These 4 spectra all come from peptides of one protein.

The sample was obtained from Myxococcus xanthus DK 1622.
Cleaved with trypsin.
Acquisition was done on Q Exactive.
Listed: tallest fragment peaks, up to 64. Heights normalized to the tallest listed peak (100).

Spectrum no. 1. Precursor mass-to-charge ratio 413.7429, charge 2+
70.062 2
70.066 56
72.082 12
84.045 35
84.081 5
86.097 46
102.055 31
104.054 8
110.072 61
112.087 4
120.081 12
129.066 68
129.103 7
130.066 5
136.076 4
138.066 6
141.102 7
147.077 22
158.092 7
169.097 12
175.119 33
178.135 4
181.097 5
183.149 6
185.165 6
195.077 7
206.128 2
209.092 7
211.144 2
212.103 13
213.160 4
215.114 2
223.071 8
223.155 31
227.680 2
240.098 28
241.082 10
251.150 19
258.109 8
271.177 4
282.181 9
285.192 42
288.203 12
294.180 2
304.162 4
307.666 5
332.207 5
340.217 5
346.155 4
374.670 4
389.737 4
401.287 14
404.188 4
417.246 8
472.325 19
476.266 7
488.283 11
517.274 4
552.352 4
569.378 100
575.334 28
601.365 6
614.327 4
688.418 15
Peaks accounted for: 70.066 [P immonium], 84.045 [E-H2O immonium], 86.097 [L/I immonium], 102.055 [a1], 112.087 [R-NH3 immonium], 141.102 [internal PA-CO], 158.092 [y1-NH3], 169.097 [internal PA], 175.119 [y1], 240.098 [b2-H2O], 241.082 [b2-NH3], 258.109 [b2], 271.177 [y2-NH3], 282.181 [internal PAL], 285.192 [y5²⁺], 288.203 [y2], 401.287 [y3], 472.325 [y4], 552.352 [y5-NH3], 569.378 [y5]
Likeliest peptide: EQPALLR
ID confidence: 99%
Next best: n/a

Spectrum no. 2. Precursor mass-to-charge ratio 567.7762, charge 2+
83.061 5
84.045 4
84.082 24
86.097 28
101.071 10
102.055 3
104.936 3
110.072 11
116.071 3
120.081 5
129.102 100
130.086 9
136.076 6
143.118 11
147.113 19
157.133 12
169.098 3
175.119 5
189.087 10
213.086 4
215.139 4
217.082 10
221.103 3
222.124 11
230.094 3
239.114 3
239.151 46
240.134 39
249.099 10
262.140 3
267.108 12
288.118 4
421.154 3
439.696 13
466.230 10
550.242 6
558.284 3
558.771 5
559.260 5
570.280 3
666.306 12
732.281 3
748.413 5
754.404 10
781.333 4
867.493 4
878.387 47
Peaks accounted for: 84.045 [E-H2O immonium], 84.082 [K-NH3 immonium], 101.071 [a1], 102.055 [E immonium], 120.081 [F immonium], 129.102 [y1-H2O], 130.086 [y1-NH3], 147.113 [y1], 213.086 [internal PD], 239.151 [b2-H2O], 240.134 [b2-NH3], 262.140 [y2], 439.696 [y8²⁺], 466.230 [y4], 558.771 [p-H2O²⁺], 559.260 [p-NH3²⁺], 666.306 [y6], 781.333 [y7], 878.387 [y8]
Likeliest peptide: QKPDAEGFDK
ID confidence: 99%
Next best: n/a

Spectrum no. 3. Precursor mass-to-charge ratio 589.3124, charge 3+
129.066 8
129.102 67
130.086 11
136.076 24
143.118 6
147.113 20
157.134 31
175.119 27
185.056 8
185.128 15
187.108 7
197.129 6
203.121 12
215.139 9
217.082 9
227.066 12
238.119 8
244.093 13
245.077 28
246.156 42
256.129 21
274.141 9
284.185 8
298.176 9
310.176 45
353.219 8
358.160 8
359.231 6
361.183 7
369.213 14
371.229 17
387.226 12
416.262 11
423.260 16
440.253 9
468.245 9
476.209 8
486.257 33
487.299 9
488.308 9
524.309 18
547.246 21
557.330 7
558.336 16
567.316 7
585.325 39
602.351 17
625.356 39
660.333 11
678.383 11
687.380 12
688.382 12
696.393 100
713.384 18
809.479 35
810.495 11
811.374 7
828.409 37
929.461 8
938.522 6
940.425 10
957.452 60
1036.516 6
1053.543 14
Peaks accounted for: 129.102 [y1-H2O], 130.086 [y1-NH3], 136.076 [Y immonium], 147.113 [y1], 197.129 [internal TL-H2O], 215.139 [internal TL], 217.082 [internal ED-CO], 227.066 [internal ED-H2O], 244.093 [internal QD], 245.077 [internal ED], 256.129 [internal ATT-H2O], 274.141 [internal ATT], 310.176 [y2], 353.219 [b3-H2O], 358.160 [internal LED], 371.229 [b3], 387.226 [internal IATT], 423.260 [y3], 468.245 [b4-H2O], 486.257 [b4], 524.309 [y4], 557.330 [a5], 567.316 [b5-H2O], 585.325 [b5], 625.356 [y5], 678.383 [y6-H2O], 696.393 [y6], 713.384 [b6], 809.479 [y7], 828.409 [b7], 929.461 [a8], 938.522 [y8], 940.425 [b8-NH3], 957.452 [b8], 1036.516 [y9-NH3], 1053.543 [y9]
Likeliest peptide: KLEDVQDEIATTLYK
ID confidence: 99%
Next best: n/a
Probable second peptide in the scan: ALDYGHADLFLADDAR (3+), giving 175.119 [y1], 185.128 [b2], 246.156 [y2], 361.183 [y3], 476.209 [y4], 547.246 [y5], 660.333 [y6]

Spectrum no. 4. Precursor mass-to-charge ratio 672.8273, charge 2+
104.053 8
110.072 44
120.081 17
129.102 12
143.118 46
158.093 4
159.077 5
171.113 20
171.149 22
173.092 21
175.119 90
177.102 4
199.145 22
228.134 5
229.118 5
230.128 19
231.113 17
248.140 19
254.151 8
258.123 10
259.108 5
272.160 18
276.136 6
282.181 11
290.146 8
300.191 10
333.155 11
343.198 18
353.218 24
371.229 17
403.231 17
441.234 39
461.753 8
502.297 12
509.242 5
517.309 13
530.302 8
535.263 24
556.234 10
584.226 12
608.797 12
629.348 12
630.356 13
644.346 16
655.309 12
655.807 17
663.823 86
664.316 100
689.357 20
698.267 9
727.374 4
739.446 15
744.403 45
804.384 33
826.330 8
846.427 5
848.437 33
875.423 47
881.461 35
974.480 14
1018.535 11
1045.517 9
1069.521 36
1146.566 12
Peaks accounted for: 104.053 [M immonium], 110.072 [H immonium], 120.081 [F immonium], 158.093 [y1-NH3], 175.119 [y1], 228.134 [internal QV], 229.118 [internal LD], 248.140 [a2], 258.123 [b2-H2O], 259.108 [b2-NH3], 276.136 [b2], 290.146 [y2], 333.155 [b3], 403.231 [y3], 441.234 [y7²⁺], 502.297 [y4], 535.263 [y9²⁺], 584.226 [b5-NH3], 608.797 [y10²⁺], 630.356 [y5], 663.823 [p-H2O²⁺], 664.316 [p-NH3²⁺], 698.267 [b6-NH3], 727.374 [y6-NH3], 744.403 [y6], 826.330 [b7-NH3], 881.461 [y7], 1069.521 [y9]
Likeliest peptide: QFGMHNQVLDR
ID confidence: 99%
Next best: n/a

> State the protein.
Periplasmic chaperone PpiD (MXAN_2644, Q1D910).

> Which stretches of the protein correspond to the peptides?
QFGMHNQVLDR (86-96), KLEDVQDEIATTLYK (353-367), EQPALLR (401-407), QKPDAEGFDK (470-479).

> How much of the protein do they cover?
Residues covered: 43; residues in the protein: 524; coverage: 8%.